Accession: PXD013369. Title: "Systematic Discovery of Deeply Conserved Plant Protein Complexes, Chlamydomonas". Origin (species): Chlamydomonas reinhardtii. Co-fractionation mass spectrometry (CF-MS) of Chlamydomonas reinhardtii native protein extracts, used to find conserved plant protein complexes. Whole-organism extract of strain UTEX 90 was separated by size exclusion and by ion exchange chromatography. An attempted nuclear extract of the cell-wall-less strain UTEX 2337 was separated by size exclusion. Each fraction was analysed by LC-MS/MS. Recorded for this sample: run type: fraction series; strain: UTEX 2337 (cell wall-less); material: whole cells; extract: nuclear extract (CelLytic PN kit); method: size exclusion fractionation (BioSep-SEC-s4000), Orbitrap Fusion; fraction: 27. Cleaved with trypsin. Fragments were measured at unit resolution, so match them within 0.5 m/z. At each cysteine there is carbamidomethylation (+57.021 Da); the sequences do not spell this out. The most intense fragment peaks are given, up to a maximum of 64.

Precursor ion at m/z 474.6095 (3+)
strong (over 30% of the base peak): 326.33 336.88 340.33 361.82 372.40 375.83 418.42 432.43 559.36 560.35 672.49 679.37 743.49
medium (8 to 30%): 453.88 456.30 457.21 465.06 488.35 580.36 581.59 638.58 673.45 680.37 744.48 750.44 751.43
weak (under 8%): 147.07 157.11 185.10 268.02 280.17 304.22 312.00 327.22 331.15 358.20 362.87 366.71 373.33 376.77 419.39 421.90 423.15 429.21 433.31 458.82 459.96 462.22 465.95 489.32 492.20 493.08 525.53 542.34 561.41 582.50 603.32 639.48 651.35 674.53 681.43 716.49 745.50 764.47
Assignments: 147.07 (y1 +K), 488.35 (y4 +DLL), 559.36 (y5 +A), 672.49 (y6 +L), 336.88 (y6++), 743.49 (y7 +A), 372.40 (y7++), 421.90 (y8++ +V), 304.22 (b2 +FR), 580.36 (b4 +EF), 679.37 (b5 +V), 340.33 (b5++), 750.44 (b6 +A), 375.83 (b6++), 432.43 (b7++ +L), 638.58 (b11++), 542.34 (y5-NH3), 489.32 (y4 13C), 560.35 (y5 13C), 673.45 (y6 13C), 680.37 (b5 13C), 744.48 (y7 13C), 751.43 (b6 13C)
Call: FREFVALADLLK
Confidence: almost certain, 99%
Mods: none; Elemental formula: C68H108N16O17; Error: -0.8 ppm; Explained intensity: 68%; Cleavages seen: 7 of 11; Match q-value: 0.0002; Protein: PX domain-containing protein (CHLRE_10g462300v5, A0A2K3DBZ6); Protein positions: 332-343; Residues the ladder does not order: F1-R2, E3-F4, D9-L11